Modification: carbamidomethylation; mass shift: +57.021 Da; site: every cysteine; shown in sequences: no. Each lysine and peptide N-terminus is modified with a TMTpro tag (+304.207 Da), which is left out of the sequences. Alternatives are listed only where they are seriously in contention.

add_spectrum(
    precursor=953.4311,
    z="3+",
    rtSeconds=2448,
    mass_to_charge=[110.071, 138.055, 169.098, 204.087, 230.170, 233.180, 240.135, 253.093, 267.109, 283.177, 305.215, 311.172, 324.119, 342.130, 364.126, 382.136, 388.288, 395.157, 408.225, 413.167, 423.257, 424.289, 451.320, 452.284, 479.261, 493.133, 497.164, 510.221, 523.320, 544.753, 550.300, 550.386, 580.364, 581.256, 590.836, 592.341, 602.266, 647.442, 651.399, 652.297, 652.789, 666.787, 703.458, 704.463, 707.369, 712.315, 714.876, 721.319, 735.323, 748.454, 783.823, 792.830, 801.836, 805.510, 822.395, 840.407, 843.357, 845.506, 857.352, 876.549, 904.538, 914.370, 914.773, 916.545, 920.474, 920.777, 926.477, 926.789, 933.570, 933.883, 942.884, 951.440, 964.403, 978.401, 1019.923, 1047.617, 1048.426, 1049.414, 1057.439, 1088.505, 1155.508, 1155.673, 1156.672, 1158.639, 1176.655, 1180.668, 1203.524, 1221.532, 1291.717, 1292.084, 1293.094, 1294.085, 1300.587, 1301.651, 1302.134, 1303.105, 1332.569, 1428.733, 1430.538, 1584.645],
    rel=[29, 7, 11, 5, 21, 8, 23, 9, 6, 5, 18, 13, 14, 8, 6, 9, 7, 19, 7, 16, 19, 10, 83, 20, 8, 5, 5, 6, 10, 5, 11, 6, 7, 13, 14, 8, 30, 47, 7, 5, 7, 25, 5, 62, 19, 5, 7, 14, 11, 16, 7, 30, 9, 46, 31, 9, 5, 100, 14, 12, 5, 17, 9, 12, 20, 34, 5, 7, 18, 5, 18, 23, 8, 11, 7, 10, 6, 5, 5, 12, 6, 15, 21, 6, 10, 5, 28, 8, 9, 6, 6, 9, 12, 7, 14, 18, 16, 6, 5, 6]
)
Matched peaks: [(110.07, "H immonium"), (253.09, "int HD"), (267.11, "int EH"), (305.22, "cleaved tag"), (364.13, "int DEH-18"), (382.14, "int DEH"), (424.29, "a1"), (451.32, "y1"), (452.28, "b1"), (497.16, "int DDEH"), (523.32, "b2"), (544.75, "b7-98^2+"), (550.39, "y2"), (592.34, "b3-98"), (602.27, "b8-98^2+"), (647.44, "y3"), (666.79, "b9-98^2+"), (704.46, "y4"), (707.37, "b4-98"), (714.88, "y11^2+"), (735.32, "b10-98^2+"), (792.83, "b11-98^2+"), (805.51, "y5"), (822.40, "b5-98"), (857.35, "b12-98^2+"), (876.55, "y6"), (914.37, "b13-98^2+"), (916.55, "y7-17"), (920.78, "parent-98^3+"), (933.57, "y7"), (942.88, "b14-98^2+"), (951.44, "b6-98"), (978.40, "b15-98^2+"), (1047.62, "y8"), (1049.41, "b6"), (1057.44, "b17-98^2+"), (1088.51, "b7-98"), (1155.51, "b19-98^2+"), (1158.64, "y9-18"), (1176.66, "y9"), (1203.52, "b8-98"), (1332.57, "b9-98"), (1428.73, "y11"), (1430.54, "b9"), (1584.65, "b11-98")]
Proposed peptide: FAS[+79.9663]DDEHDEHDENGATGPVK - 99%
PTMs: phosphorylation on S3; Elemental formula: C105[13C]14H179N28[15N]4O47P; Explained intensity: 56%; Bonds covered: 13 of 19; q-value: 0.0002; Organism: Homo sapiens

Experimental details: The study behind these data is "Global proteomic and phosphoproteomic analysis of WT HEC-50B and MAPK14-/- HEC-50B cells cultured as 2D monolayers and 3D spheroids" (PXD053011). Source organism: Homo sapiens. Sample conditions: strain: HEC-50B; material: cells; time: 12 days culture; extract: phosphopeptides (Fe-NTA enrichment); mixed conditions: wild type and MAPK14 knockout, 2D monolayer and 3D spheroid; fraction: 3. The protease here was trypsin. MS2 spectra: HCD, acquired on Orbitrap Exploris 480.